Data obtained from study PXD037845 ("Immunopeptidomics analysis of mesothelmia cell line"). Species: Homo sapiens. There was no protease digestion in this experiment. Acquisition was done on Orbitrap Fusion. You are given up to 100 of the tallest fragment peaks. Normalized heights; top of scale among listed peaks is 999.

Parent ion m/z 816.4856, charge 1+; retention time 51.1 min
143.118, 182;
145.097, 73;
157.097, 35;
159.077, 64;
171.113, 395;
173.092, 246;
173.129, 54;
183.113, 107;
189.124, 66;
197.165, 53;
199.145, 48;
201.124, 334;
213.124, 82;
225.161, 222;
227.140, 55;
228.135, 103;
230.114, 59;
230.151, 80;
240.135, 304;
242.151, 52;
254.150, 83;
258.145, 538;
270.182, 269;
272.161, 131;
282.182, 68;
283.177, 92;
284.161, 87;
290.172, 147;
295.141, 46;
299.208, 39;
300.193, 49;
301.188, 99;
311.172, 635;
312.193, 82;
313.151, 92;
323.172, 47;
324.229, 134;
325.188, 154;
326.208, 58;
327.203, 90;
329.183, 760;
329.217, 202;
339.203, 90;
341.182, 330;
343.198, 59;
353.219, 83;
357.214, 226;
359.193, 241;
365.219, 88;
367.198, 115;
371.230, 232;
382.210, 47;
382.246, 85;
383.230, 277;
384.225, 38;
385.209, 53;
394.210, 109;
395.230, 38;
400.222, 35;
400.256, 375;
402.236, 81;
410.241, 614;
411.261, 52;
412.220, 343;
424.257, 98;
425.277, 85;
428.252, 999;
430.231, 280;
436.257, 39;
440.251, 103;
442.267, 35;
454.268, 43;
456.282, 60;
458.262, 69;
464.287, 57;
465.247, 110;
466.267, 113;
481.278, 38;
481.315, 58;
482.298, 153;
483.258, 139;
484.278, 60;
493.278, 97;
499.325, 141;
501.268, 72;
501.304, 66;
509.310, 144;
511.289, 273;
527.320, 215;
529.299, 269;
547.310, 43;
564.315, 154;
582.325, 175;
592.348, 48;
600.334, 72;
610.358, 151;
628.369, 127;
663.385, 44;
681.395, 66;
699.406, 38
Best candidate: AVVTGVTAV 99%
Elemental formula: C36H65N9O12
Explained intensity: 46%
Protein match: Alpha-synuclein (SNCA, P37840)
Location: 69-77
Peak annotations: y2 at 189.12; y3 at 290.17; y6 at 547.31; b2 at 171.11; b3 at 270.18; b4 at 371.23; b5 at 428.25; b6 at 527.32; b7 at 628.37; b8 at 699.41; y3-H2O at 272.16; y6-H2O at 529.30; b4-H2O at 353.22; b5-H2O at 410.24; b6-H2O at 509.31; b7-H2O at 610.36; b8-H2O at 681.40; a2 at 143.12; a5 at 400.26; a6 at 499.33; VTG-H2O internal at 240.14; VTG internal at 258.15; VVT-H2O internal at 282.18; VVT internal at 300.19; GVTA internal at 329.18; VVTG internal at 357.21; TGVT internal at 359.19